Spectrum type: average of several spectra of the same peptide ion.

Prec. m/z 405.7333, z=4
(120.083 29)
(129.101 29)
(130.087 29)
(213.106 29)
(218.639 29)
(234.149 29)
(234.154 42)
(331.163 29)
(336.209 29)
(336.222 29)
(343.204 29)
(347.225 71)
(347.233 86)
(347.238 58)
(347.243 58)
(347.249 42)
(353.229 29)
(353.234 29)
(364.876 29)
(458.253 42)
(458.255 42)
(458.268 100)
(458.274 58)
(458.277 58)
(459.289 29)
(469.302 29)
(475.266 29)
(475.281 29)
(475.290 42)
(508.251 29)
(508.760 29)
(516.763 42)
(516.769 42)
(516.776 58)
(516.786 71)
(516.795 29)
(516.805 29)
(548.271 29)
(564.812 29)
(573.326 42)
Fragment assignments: {"y1-H2O": 129.101, "y1-NH3": 130.087, "y2": 234.149, "b3": 336.209, "y6-H2O++": 343.204, "y3": 347.225, "y4-NH3": 458.255, "y4": 475.290, "b9-NH3++": 508.251, "b9-NH3++ M+1": 508.760, "b9++": 516.776, "b10-NH3++": 564.812, "b10++": 573.326}
Peptide call: HVVQDLKPDIQISK
Chance of being right: 0.90
Mods: none; Elemental formula: C72H122N20O22; Explained intensity: 30%

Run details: The analysed material came from Zea mays. Fragmentation: CID.